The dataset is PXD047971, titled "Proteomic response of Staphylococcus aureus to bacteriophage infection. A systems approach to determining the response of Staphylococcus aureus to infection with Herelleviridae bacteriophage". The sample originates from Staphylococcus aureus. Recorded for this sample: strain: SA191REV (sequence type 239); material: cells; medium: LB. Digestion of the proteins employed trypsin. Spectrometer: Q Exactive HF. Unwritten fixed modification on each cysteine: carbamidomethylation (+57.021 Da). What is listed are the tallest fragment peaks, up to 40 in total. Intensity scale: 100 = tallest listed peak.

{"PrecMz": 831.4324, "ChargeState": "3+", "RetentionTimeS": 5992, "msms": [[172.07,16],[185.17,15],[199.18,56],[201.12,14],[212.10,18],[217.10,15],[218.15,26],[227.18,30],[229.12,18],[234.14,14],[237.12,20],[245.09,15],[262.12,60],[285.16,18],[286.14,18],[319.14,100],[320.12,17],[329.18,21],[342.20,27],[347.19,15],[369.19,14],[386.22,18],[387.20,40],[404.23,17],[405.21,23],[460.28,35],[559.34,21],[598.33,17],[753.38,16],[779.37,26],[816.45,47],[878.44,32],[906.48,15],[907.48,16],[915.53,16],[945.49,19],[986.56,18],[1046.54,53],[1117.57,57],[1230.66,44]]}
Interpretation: LILDLVVNHTSDEHPWFIESK - low, 60%; else something else - low, 40%
Fragment annotation:
199.18 a2
227.18 b2
234.14 y2
405.21 y6++
906.48 y7
907.48 y7 M+1
Apparently also in the isolation window: FNGILATEGAEVLEAK (2+, m/z 831.44): y2 218.15, b2 262.12, b3 319.14, y3 347.19, y4 460.28, y5 559.34, y8 816.45, y9 945.49, y10 1046.54, y11 1117.57, y12 1230.66